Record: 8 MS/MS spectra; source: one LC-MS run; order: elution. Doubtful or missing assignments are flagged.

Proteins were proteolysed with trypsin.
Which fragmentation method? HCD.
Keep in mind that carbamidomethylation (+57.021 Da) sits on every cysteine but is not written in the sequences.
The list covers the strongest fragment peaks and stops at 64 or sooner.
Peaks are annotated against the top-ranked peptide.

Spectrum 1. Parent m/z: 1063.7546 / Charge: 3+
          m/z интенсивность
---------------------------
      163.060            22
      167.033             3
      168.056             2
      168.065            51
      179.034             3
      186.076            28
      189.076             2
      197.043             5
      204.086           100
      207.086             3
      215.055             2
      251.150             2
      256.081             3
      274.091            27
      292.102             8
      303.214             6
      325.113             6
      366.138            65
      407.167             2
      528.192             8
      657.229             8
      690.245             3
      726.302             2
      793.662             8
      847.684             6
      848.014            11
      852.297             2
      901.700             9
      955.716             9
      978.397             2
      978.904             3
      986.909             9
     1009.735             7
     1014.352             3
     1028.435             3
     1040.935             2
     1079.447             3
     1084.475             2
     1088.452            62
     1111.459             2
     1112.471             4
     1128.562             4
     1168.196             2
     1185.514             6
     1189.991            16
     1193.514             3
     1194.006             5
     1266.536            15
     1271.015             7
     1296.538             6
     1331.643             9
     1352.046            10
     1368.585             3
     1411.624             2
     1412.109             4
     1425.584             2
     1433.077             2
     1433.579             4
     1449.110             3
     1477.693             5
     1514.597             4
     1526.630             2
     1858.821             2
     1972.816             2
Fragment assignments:
mz,ion
303.214,y2 +RK
1111.459,y9
1296.538,y11 +GQ
1425.584,y12 +E
1526.630,y13 +T
168.065,HexNAc-2H2O
186.076,HexNAc-H2O
204.086,HexNAc
366.138,HexHexNAc
528.192,Hex2HexNAc
793.662,Y2(3+)
847.684,Y3(3+)
901.700,Y4(3+)
955.716,Y5(3+)
986.909,Y0(2+)
1088.452,Y1(2+)
1189.991,Y2(2+)
1271.015,Y3(2+)
1352.046,Y4(2+)
1433.077,Y5(2+)
1972.816,Y0
848.014,Y3(3+) isotope
1433.579,Y5(2+) isotope
Matches:
1. FANNTEGQCGTCTNDRK carrying about 1216 Da of N-glycan of unsettled composition (0.90)

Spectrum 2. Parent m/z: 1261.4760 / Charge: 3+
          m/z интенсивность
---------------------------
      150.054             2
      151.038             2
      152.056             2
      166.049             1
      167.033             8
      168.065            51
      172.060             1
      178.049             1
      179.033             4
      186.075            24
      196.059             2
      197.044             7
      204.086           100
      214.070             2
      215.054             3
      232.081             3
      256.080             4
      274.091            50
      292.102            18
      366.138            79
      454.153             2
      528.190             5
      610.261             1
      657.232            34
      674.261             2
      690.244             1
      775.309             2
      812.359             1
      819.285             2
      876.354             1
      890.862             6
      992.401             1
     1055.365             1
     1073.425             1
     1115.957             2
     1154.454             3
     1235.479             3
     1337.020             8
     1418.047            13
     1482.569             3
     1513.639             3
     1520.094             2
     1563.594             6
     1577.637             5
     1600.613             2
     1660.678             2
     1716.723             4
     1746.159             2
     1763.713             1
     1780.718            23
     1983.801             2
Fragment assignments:
mz,ion
674.261,y5
775.309,y6 +T
876.354,y7 +T
610.261,y5-CH4SO
812.359,y7-CH4SO
168.065,HexNAc-2H2O
186.075,HexNAc-H2O
204.086,HexNAc
274.091,NeuAc-H2O
292.102,NeuAc
366.138,HexHexNAc
528.190,Hex2HexNAc
657.232,HexHexNAcNeuAc
890.862,Y1(2+)
992.401,Y2(2+)
1073.425,Y3(2+)
1154.454,Y4(2+)
1235.479,Y5(2+)
1577.637,Y0
1780.718,Y1
1983.801,Y2
Matches:
1. ISEEN(HexNAc4Hex5NeuAc2)ETTCYM(ox)GK (0.90)
Precursor error: -1.3 ppm
Matched intensity: 82%

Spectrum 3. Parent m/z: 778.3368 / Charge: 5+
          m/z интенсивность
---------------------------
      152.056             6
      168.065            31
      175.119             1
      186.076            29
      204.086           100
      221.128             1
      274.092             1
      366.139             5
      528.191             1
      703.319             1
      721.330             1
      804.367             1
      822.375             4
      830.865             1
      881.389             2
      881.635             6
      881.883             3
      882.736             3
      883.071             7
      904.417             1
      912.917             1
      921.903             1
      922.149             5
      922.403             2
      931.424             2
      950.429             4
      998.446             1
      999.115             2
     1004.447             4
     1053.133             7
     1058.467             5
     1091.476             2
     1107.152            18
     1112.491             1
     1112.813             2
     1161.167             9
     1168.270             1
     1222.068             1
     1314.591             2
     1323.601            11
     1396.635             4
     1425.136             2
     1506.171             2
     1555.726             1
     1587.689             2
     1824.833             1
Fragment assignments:
mz,ion
175.119,y1 +R
721.330,b6
822.375,b7 +T
1091.476,b10 +PGD
921.903,y16-NH3(2+)
703.319,b6-H2O
804.367,b7-H2O
931.424,b16-H2O(2+)
221.128,a2
168.065,HexNAc-2H2O
186.076,HexNAc-H2O
204.086,HexNAc
366.139,HexHexNAc
528.191,Hex2HexNAc
882.736,Y1(3+)
950.429,Y2(3+)
999.115,Y2+Fuc(3+)
1004.447,Y3(3+)
1058.467,Y4(3+)
1112.491,Y5(3+)
1222.068,Y0(2+)
1323.601,Y1(2+)
1396.635,Y1+Fuc(2+)
1425.136,Y2(2+)
1506.171,Y3(2+)
883.071,Y1(3+) isotope
922.403,y16-NH3(2+) isotope
Matches:
1. FTFTSHTPGDHQICLHSN(HexNAc4Hex3Fuc1)STR (0.90)
Precursor error: +0.1 ppm
Matched intensity: 76%

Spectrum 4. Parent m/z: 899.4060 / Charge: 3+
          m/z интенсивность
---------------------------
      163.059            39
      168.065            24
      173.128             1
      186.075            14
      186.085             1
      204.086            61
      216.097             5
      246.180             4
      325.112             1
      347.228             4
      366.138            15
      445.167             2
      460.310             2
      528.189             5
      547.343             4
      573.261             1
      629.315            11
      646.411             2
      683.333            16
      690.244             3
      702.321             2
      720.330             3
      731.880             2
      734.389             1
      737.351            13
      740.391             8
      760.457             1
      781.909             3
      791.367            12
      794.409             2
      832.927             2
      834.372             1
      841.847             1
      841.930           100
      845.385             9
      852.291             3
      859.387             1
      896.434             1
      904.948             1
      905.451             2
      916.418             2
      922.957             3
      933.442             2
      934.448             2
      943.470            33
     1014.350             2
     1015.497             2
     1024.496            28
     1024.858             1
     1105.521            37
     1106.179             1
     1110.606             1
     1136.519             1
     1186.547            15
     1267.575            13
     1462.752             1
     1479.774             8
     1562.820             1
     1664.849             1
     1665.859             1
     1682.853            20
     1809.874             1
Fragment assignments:
mz,ion
246.180,y2 +VK
347.228,y3 +T
460.310,y4 +L
547.343,y5 +S
646.411,y6 +V
760.457,y7 +N
216.097,b2 +SQ
445.167,b4 +ND
573.261,b5 +K
720.330,b6 +F
834.372,b7 +N
933.442,b8 +V
702.321,b6-H2O
916.418,b8-NH3
905.451,a8
168.065,HexNAc-2H2O
186.075,HexNAc-H2O
204.086,HexNAc
366.138,HexHexNAc
528.189,Hex2HexNAc
629.315,Y2(3+)
683.333,Y3(3+)
737.351,Y4(3+)
740.391,Y0(2+)
791.367,Y5(3+)
841.930,Y1(2+)
943.470,Y2(2+)
1024.496,Y3(2+)
1105.521,Y4(2+)
1186.547,Y5(2+)
1479.774,Y0
1682.853,Y1
934.448,b8 isotope
Matches:
1. SQNDKFN(HexNAc2Hex5)VSLTVK (0.90)
Precursor error: +0.1 ppm
Matched intensity: 82%

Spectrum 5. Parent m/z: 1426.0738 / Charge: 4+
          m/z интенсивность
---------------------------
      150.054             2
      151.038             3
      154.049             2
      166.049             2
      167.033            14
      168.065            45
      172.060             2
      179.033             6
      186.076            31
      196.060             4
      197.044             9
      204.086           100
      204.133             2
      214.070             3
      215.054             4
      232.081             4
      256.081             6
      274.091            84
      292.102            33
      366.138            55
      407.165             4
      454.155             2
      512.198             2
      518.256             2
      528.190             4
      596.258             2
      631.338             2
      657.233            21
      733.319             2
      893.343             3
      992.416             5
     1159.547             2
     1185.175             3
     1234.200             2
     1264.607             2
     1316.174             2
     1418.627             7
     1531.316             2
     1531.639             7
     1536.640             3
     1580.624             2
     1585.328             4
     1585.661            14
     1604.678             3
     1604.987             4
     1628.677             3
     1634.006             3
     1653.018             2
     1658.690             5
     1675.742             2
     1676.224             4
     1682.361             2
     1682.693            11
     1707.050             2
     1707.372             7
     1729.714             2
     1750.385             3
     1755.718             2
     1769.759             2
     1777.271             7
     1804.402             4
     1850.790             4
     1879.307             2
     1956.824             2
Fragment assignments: none made
Matches: unassigned

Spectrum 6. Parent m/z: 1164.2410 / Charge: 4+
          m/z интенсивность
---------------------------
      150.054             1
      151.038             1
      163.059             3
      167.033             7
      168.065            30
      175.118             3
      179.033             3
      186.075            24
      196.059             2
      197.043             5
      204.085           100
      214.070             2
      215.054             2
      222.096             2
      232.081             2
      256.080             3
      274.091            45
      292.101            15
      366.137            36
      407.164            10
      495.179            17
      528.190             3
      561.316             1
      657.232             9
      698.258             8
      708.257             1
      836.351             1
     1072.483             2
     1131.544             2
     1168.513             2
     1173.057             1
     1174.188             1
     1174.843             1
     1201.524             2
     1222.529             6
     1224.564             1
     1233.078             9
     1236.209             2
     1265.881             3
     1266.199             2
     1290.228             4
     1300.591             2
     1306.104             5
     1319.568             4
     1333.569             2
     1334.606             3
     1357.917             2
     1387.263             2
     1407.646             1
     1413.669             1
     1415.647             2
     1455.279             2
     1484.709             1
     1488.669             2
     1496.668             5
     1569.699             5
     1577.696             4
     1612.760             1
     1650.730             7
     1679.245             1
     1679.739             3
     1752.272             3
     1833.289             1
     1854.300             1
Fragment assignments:
mz,ion
175.118,y1 +R
708.257,y5
836.351,y6 +K
1072.483,y8 +HV
1201.524,y9 +E
1300.591,y10 +V
1413.669,y11 +L
1484.709,y12 +A
1612.760,y13 +Q
168.065,HexNAc-2H2O
186.075,HexNAc-H2O
204.085,HexNAc
274.091,NeuAc-H2O
292.101,NeuAc
366.137,HexHexNAc
528.190,Hex2HexNAc
657.232,HexHexNAcNeuAc
1131.544,Y0(2+)
1233.078,Y1(2+)
1306.104,Y1+Fuc(2+)
1334.606,Y2(2+)
1407.646,Y2+Fuc(2+)
1415.647,Y3(2+)
1496.668,Y4(2+)
1577.696,Y5(2+)
Matches:
1. TN(HexNAc5Hex4Fuc1NeuAc2)STFVQALVEHVKEECDR (0.90)
Precursor error: +0.7 ppm
Matched intensity: 70%

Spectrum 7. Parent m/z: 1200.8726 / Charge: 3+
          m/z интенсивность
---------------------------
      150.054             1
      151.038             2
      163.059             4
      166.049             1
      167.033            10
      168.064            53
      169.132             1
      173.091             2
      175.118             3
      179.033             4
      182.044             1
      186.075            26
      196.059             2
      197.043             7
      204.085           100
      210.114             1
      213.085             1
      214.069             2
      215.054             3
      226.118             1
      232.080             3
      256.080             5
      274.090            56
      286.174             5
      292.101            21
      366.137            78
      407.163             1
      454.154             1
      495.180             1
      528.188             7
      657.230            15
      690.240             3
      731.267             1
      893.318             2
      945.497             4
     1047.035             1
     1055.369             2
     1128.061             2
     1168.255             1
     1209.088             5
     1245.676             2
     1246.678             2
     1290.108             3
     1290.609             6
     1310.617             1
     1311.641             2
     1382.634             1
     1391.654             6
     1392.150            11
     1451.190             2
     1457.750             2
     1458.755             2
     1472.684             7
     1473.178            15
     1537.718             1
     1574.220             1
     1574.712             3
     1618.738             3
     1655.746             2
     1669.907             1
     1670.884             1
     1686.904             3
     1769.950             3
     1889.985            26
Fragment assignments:
mz,ion
175.118,y1 +R
173.091,b2 +TA
286.174,b3 +L
168.064,HexNAc-2H2O
186.075,HexNAc-H2O
204.085,HexNAc
274.090,NeuAc-H2O
292.101,NeuAc
366.137,HexHexNAc
528.188,Hex2HexNAc
657.230,HexHexNAcNeuAc
945.497,Y1(2+)
1047.035,Y2(2+)
1128.061,Y3(2+)
1209.088,Y4(2+)
1290.108,Y5(2+)
1686.904,Y0
1889.985,Y1
213.085,internal PD
1290.609,Y5(2+) isotope
Matches:
1. TALFPDLLAQGN(HexNAc4Hex5NeuAc1)ASLR (0.90)
Precursor error: +2.5 ppm
Matched intensity: 76%

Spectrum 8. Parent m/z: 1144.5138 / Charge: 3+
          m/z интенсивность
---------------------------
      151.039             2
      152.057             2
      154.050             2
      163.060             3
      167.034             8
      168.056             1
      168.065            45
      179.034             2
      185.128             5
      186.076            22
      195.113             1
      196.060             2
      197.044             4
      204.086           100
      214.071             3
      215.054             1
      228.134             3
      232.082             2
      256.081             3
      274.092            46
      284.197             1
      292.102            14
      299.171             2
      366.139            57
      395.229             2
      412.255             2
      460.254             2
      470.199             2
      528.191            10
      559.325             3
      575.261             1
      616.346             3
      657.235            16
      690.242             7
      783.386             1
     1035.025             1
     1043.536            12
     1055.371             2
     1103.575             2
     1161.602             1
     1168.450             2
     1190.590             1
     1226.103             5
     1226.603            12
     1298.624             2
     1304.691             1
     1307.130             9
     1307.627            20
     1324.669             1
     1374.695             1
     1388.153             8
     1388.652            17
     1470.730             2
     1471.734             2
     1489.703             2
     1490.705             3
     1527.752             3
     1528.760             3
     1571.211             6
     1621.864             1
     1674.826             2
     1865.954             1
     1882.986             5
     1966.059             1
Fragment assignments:
mz,ion
395.229,y3 +FTK
1324.669,y12
1471.734,y13 +F
185.128,b2 +IA
284.197,b3 +V
412.255,b4 +Q
559.325,b5 +F
616.346,b6 +G
1190.590,b11
168.065,HexNAc-2H2O
186.076,HexNAc-H2O
204.086,HexNAc
274.092,NeuAc-H2O
292.102,NeuAc
366.139,HexHexNAc
528.191,Hex2HexNAc
657.235,HexHexNAcNeuAc
1043.536,Y1(2+)
1226.103,Y3(2+)
1307.130,Y4(2+)
1388.153,Y5(2+)
1882.986,Y0
228.134,internal VQ
299.171,internal AVQ
575.261,internal PGFSW
1226.603,Y3(2+) isotope
1307.627,Y4(2+) isotope
1388.652,Y5(2+) isotope
Matches:
1. IAVQFGPGFSWIAN(HexNAc3Hex4NeuAc1)FTK (0.90)
Precursor error: -0.9 ppm
Matched intensity: 83%